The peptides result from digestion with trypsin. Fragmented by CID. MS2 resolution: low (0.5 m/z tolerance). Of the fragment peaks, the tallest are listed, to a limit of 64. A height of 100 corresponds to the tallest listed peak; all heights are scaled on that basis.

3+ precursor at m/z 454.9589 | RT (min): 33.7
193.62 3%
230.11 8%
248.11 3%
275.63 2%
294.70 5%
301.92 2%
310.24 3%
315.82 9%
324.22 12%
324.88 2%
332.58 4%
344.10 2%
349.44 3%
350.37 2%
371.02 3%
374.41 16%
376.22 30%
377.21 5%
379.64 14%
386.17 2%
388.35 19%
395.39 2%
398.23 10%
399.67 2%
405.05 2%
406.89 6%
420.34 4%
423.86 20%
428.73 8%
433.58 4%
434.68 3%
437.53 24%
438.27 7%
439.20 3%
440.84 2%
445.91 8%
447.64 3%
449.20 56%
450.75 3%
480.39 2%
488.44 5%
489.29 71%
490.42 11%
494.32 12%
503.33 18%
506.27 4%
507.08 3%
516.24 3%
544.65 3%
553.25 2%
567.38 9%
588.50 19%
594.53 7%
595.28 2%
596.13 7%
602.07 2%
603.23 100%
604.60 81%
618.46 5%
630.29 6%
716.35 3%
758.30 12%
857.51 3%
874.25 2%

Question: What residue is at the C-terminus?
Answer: Residue: lysine (K).

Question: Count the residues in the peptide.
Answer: Residue count: 7.

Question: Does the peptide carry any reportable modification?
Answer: Yes. Modification(s): a TMT 6/10/11-plex tag on the N-terminus and a TMT 6/10/11-plex tag on K7.

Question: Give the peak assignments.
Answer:
376.22	y1 +K(+229.16)
489.29	y2 +L
588.50	y3 +V
716.35	y4 +Q
386.17	b1 +(+229.16)-R
324.22	b3^2 +FN
388.35	b4^2 +Q
437.53	b5^2 +V
494.32	b6^2 +L
379.64	b4-NH3^2 or b4-H2O^2
449.20	precursor-H2O^3
377.21	y1 M+1
490.42	y2 M+1

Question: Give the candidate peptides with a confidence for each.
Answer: {"(+229.16)-RFNQVLK(+229.16)": 0.99}

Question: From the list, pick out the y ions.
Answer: y1, y2, y3 and y4.

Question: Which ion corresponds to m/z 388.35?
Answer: The ion at m/z 388.35 is b4^2, corresponding to the first 4 residues (RFNQ), charge 2+.